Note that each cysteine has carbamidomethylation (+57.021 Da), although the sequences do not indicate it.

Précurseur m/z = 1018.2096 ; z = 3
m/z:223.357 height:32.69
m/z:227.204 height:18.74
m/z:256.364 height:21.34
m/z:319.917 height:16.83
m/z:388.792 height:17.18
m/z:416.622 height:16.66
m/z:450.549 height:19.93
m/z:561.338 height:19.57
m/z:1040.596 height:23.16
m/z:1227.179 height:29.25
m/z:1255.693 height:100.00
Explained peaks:
m/z 1040.596: y18 2+
m/z 1227.179: y21 2+
m/z 1255.693: y22 2+
Shortlist: {"ADIDGAGPLYNILVDMIGDTERRPPILK": "weak"}
Measured neutral mass: 3051.607 Da

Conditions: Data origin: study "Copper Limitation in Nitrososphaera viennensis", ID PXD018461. The sample was obtained from Nitrososphaera viennensis EN76. Experimental condition: strain: EN76; material: cells; treatment: copper limitation (TETA chelator); time: 13 days; extract: TRIzol protein extract. Protease used: trypsin. These spectra were measured on Q Exactive Plus. Where isotope peaks gave a fragment's charge, it was converted to its singly charged m/z.